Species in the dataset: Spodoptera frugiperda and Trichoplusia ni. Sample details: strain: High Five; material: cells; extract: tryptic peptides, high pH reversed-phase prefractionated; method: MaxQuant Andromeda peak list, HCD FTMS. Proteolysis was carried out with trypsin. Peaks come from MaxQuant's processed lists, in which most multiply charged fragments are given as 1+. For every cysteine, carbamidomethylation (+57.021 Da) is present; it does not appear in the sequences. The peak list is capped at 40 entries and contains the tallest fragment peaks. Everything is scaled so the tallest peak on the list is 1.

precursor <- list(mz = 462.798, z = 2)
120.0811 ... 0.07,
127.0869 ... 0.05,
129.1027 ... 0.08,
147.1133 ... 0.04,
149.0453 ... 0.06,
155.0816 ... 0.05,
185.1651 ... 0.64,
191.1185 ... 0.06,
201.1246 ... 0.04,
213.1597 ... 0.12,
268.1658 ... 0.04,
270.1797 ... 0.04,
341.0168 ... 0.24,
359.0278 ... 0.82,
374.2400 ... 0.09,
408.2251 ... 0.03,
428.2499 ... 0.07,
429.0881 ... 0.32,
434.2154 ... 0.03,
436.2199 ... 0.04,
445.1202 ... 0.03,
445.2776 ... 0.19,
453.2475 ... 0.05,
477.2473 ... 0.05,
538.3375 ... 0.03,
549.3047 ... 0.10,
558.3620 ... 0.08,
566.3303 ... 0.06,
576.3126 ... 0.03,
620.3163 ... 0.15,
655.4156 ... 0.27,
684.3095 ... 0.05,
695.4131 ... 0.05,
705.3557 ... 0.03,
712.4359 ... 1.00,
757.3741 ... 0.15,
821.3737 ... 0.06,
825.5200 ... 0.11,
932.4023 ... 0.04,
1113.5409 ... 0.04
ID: VIGPIANLK, 0.99
PTMs: none
Theoretical neutral mass: 923.5804 Da
Explained intensity: 53%
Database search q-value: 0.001
Measured neutral mass: 923.581 Da
Order taken from the database: N7-L8
Fragment matches:
127.0869 internal GP-CO
129.1027 y1-H2O
147.1133 y1
155.0816 internal GP
185.1651 a2
213.1597 b2
268.1658 internal IGP
270.1797 b3
374.2400 y3
428.2499 y4-NH3
445.2776 y4
558.3620 y5
655.4156 y6
695.4131 y7-NH3
712.4359 y7
825.5200 y8